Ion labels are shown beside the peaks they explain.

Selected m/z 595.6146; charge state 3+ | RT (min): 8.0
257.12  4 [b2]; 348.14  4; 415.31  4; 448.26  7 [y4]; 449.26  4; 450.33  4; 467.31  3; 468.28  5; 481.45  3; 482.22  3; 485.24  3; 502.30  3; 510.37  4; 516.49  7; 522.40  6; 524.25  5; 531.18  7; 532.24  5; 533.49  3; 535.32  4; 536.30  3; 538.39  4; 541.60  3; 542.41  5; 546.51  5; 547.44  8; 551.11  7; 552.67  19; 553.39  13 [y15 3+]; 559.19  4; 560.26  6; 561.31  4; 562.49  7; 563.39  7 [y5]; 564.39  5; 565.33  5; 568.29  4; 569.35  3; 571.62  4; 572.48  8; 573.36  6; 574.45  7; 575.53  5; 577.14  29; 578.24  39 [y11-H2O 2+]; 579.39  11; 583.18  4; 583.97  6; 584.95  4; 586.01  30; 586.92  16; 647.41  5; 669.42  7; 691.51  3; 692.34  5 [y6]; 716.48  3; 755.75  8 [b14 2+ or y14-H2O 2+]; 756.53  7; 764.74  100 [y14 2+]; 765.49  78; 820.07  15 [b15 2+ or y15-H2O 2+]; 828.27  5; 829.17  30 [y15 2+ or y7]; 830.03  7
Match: KKPEEEGSAHQ[Deamidated]DTAEK (confidence 0.85) or anything else (confidence 0.15)
Modified residues: deamidation on Q11
Elemental formula: C73H117N21O31
Theoretical neutral mass: 1783.8224 Da
Error: -0.3 ppm
Explained intensity: 36%
Backbone bonds with an ion: 5 of 15
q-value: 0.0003
Neutral mass: 1783.822 Da
Order taken from the database: P3-H10, T13-K16

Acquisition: The sample was prepared from Homo sapiens. The sample: strain: HEK293T; material: cells; treatment: bait: MALAT1-targeting guide RNA; method: CARPID proximity labelling, LC-MS/MS. The proteins underwent trypsin digestion. Expect fragment mass errors of up to 0.5 m/z.